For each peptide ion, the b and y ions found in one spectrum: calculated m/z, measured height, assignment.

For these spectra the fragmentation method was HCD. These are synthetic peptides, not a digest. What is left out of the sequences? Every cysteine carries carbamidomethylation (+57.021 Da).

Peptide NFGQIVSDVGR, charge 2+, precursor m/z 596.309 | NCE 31
- 930.500 (1000) [y9]
- 632.336 (820) [y6]
- 745.420 (640) [y7]
- 533.268 (430) [y5]
- 262.119 (420) [b2]
- 331.209 (290) [y3]
- 873.479 (180) [y8]
- 447.199 (160) [b4]
- 319.140 (130) [b3]
- 446.236 (90) [y4]
- 232.140 (60) [y2]
- 560.283 (60) [b5]
- 175.119 (40) [y1]
- 539.288 (20) [y10^2]

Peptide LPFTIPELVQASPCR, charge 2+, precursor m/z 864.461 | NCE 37
- 1156.578 (1000) [y10]
- 459.260 (150) [b4]
- 211.144 (100) [b2]
- 930.483 (80) [y8]
- 1269.662 (70) [y11]
- 1370.710 (70) [y12]
- 718.330 (60) [y6]
- 817.398 (60) [y7]
- 432.202 (50) [y3]
- 1517.778 (50) [y13]
- 358.213 (40) [b3]
- 519.234 (40) [y4]
- 590.271 (40) [y5]
- 1059.525 (40) [y9]
- 175.119 (20) [y1]
- 572.344 (10) [b5]
- 578.793 (10) [y10^2]

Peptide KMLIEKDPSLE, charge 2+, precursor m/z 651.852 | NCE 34
- 445.229 (1000) [y4]
- 261.145 (588) [y2]
- 148.060 (471) [y1]
- 373.227 (471) [b3]
- 817.394 (412) [y7]
- 1043.562 (382) [y9]
- 688.351 (353) [y6]
- 260.143 (323) [b2]
- 486.311 (294) [b4]
- 930.478 (294) [y8]
- 578.326 (265) [b10^2]
- 858.475 (265) [b7]
- 521.784 (235) [b9^2]
- 615.353 (235) [b5]
- 560.256 (206) [y5]
- 1174.602 (147) [y10]
- 522.285 (118) [y9^2]
- 743.448 (118) [b6]
- 1042.560 (118) [b9]
- 348.177 (88) [y3]
- 429.741 (88) [b7^2]
- 478.268 (59) [b8^2]
- 1155.644 (29) [b10]

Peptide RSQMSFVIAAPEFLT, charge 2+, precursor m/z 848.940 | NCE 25
- 1091.567 (1000) [b10]
- 606.313 (460) [y5]
- 1020.530 (260) [b9]
- 949.492 (230) [b8]
- 732.869 (170) [b13^2]
- 546.287 (160) [b10^2]
- 510.768 (140) [b9^2]
- 677.350 (130) [y6]
- 836.408 (130) [b7]
- 659.335 (120) [b12^2]
- 1317.662 (110) [b12]
- 789.411 (90) [b14^2]
- 1464.730 (70) [b13]
- 748.388 (50) [y7]
- 233.150 (40) [y2]
- 475.250 (40) [b8^2]
- 861.472 (40) [y8]
- 380.218 (30) [y3]
- 737.340 (30) [b6]
- 594.813 (20) [b11^2]
- 590.271 (10) [b5]

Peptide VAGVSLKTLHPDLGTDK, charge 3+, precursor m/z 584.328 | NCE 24
- 790.936 (1000) [y15^2]
- 712.891 (625) [y13^2]
- 745.373 (375) [y7]
- 826.454 (375) [y16^2]
- 171.113 (250) [b2]
- 373.190 (250) [y7^2]
- 503.806 (250) [b10^2]
- 228.134 (125) [b3]
- 612.833 (125) [y11^2]
- 802.936 (125) [b16^2]

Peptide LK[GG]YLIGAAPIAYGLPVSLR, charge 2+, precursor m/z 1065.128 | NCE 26
- 1185.699 (1000) [y11]
- 1384.795 (940) [y14]
- 944.556 (650) [b8]
- 745.461 (530) [b5]
- 1256.736 (380) [y12]
- 1497.879 (300) [y15]
- 632.377 (280) [b4]
- 571.356 (270) [y5]
- 873.519 (260) [b7]
- 1327.773 (180) [y13]
- 519.293 (170) [b3]
- 356.229 (140) [b2]
- 741.462 (130) [y7]
- 1774.026 (130) [y17]
- 1610.963 (120) [y16]
- 802.482 (110) [b6]
- 904.525 (110) [y8]
- 975.562 (100) [y9]
- 1558.899 (90) [b14]
- 1388.794 (70) [b12]
- 1008.586 (60) [y18^2]
- 1154.693 (60) [b10]
- 1225.730 (50) [b11]
- 175.119 (40) [y1]
- 375.235 (40) [y3]
- 684.440 (20) [y6]
- 887.517 (20) [y17^2]
- 1445.815 (20) [b13]
- 593.353 (10) [y11^2]

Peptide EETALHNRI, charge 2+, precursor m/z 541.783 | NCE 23
- 539.305 (1000) [y4]
- 412.741 (650) [y7^2]
- 824.474 (460) [y7]
- 476.236 (440) [b8^2]
- 652.389 (430) [y5]
- 402.246 (360) [y3]
- 723.426 (330) [y6]
- 259.092 (230) [b2]
- 681.320 (180) [b6]
- 477.262 (160) [y8^2]
- 360.140 (130) [b3]
- 431.177 (130) [b4]
- 544.261 (130) [b5]
- 362.217 (80) [y6^2]
- 326.698 (50) [y5^2]
- 288.203 (40) [y2]
- 270.156 (30) [y4^2]
- 795.363 (30) [b7]

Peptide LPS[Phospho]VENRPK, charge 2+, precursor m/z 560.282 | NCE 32
- 643.352 (1000) [y5]
- 503.740 (870) [y8^2]
- 742.421 (740) [y6]
- 514.310 (690) [y4]
- 211.144 (650) [b2]
- 909.419 (390) [y7]
- 244.166 (340) [y2]
- 378.142 (200) [b3]
- 400.267 (150) [y3]
- 371.714 (100) [y6^2]
- 147.113 (80) [y1]
- 322.180 (70) [y5^2]
- 438.702 (50) [b7^2]
- 606.253 (50) [b5]
- 876.398 (50) [b7]
- 1006.472 (40) [y8]
- 720.296 (30) [b6]
- 487.229 (20) [b8^2]